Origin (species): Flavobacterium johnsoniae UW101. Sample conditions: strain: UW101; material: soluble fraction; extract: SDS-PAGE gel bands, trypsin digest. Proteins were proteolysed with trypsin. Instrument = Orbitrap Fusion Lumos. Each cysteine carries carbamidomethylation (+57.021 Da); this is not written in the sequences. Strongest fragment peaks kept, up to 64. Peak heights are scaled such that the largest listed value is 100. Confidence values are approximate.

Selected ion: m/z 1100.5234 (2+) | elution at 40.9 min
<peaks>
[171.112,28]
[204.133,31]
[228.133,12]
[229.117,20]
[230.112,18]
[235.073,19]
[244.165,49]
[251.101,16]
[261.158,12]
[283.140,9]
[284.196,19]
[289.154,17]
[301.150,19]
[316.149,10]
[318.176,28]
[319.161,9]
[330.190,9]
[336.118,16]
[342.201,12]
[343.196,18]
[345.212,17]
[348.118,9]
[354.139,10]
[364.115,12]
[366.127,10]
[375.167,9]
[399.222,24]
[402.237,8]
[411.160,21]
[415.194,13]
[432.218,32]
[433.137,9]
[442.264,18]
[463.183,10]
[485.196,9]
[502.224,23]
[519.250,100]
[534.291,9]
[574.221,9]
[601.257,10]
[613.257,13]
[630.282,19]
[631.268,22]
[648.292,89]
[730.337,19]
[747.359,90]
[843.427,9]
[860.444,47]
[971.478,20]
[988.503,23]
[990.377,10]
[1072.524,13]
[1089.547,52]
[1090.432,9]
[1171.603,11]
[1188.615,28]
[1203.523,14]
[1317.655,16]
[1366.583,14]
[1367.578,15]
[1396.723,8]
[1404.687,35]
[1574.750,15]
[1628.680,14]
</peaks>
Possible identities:
- GLLDYSM[+15.9949]SEVTQIVESNNGK (0.99)
Modified residues: oxidation on M7
Formula: C92H150N24O36S
Theoretical neutral mass: 2199.0365 Da
Share of listed intensity explained: 73%
Bonds covered: 15 of 19
Source protein: CBS domain containing protein (Fjoh_1694, A5FJ94)
Organism: Flavobacterium johnsoniae
Observed mass: 2199.032 Da
Peaks accounted for:
b2 171.112
y2 204.133
internal LD 229.117
internal TQ 230.112
internal SM[+15.9949] 235.073
internal YS 251.101
b3 284.196
y3-NH3 301.150
internal SEV 316.149
y3 318.176
internal LLD 342.201
internal TQI 343.196
internal DYS-H2O 348.118
internal M[+15.9949]SE 364.115
internal DYS 366.127
b4 399.222
y4-NH3 415.194
y4 432.218
internal VTQI 442.264
internal M[+15.9949]SEV 463.183
y5-NH3 502.224
y5 519.250
y6-H2O 630.282
y6-NH3 631.268
y6 648.292
y7-NH3 730.337
y7 747.359
y8 860.444
y9-NH3 971.478
y9 988.503
y10-NH3 1072.524
y10 1089.547
y11 1188.615
y12 1317.655
y13 1404.687
y15-CH4SO 1574.750